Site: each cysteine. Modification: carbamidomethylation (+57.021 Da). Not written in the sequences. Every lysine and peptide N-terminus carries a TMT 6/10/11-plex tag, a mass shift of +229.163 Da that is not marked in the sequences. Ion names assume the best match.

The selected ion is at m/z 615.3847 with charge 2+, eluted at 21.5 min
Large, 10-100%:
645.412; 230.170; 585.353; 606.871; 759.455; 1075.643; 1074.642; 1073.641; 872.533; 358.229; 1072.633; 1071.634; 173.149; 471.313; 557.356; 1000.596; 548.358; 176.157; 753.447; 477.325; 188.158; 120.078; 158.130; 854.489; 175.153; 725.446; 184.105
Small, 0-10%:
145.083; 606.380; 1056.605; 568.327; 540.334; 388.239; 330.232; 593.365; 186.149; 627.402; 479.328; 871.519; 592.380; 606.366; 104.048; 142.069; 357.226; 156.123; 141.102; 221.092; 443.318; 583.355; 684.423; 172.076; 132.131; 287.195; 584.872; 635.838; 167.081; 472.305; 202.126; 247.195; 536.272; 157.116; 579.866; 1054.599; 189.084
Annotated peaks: 230.17 -> cleaved tag, 330.23 -> a1, 358.23 -> b1, 443.32 -> a2, 471.31 -> b2, 477.33 -> y2, 548.36 -> y3, 557.36 -> a3, 568.33 -> b3-NH3, 585.35 -> b3, 606.38 -> precursor-H2O++, 606.87 -> precursor-NH3++, 627.40 -> y4-H2O, 645.41 -> y4, 725.45 -> a5, 753.45 -> b5, 759.46 -> y5, 854.49 -> b6, 872.53 -> y6
Possible sequences: {"QLNPATK": "confident"}
PTMs: only the fixed ones
Calculated monoisotopic mass: 1228.7545 Da
Precursor error: +0.3 ppm
Bond coverage: 6 of 6
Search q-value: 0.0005
Precursor neutral mass: 1228.755 Da

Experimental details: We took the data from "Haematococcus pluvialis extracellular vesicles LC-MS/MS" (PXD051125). Recorded for this sample: organism: Haematococcus pluvialis; material: extracellular vesicles from culture medium; treatment: high light (350 µmol/m2/s) and sodium acetate (45 mM) stress; extract: exosome protein extraction kit, tryptic peptides; method: TMT labelling, HPLC fractionation, LC-MS/MS. The protease used was trypsin.